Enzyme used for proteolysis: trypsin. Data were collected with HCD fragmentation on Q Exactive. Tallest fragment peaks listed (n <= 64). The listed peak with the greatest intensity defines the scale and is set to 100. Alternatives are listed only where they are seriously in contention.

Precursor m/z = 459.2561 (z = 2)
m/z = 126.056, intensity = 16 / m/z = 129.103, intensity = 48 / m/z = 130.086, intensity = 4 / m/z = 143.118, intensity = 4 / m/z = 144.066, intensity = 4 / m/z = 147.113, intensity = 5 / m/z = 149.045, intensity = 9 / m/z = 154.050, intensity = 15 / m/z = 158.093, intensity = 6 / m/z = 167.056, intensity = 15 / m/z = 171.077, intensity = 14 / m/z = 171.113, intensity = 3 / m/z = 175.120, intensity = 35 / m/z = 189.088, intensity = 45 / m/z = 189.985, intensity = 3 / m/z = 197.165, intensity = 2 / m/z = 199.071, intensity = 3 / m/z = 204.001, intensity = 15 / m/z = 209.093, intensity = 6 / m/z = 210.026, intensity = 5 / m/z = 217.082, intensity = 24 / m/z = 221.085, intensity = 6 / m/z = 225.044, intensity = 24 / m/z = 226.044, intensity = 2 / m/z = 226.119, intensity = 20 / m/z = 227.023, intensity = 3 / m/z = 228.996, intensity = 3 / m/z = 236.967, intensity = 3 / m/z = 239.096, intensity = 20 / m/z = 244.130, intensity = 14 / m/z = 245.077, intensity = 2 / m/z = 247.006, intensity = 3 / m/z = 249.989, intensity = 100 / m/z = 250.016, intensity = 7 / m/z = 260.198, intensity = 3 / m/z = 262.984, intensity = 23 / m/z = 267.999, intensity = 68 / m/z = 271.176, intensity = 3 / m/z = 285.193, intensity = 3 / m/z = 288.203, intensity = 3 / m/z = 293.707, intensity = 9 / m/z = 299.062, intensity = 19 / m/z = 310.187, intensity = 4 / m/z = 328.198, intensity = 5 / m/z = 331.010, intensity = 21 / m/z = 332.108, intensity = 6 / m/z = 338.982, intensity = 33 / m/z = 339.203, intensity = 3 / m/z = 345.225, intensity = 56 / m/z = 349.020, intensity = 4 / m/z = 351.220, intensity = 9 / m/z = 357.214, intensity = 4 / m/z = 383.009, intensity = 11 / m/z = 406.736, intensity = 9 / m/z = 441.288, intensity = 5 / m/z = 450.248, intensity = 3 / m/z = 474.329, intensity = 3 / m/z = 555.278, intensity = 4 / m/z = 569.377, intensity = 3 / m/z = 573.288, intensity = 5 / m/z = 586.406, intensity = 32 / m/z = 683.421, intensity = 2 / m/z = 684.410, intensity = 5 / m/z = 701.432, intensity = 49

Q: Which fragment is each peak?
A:
  175.120 y1 +R
  288.203 y2 +I
  345.225 y3 +G
  586.406 y5 +KL
  293.707 y5^2
  701.432 y6 +D
  351.220 y6^2
  217.082 b2 +SE
  332.108 b3 +D
  573.288 b5 +KL
  158.093 y1-NH3
  271.176 y2-NH3
  328.198 y3-NH3
  441.288 y4-NH3
  569.377 y5-NH3
  285.193 y5-NH3^2
  683.421 y6-H2O
  684.410 y6-NH3
  406.736 y7-H2O^2
  199.071 b2-H2O
  555.278 b5-H2O
  189.088 a2
  450.248 precursor-H2O^2
  357.214 int(DKL)

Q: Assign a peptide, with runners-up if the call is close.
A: SEDKLGIR - 98%

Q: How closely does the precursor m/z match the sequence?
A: The expected m/z is 459.2562, making the error -0.2 ppm.

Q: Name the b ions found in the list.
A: b2, b3 and b5.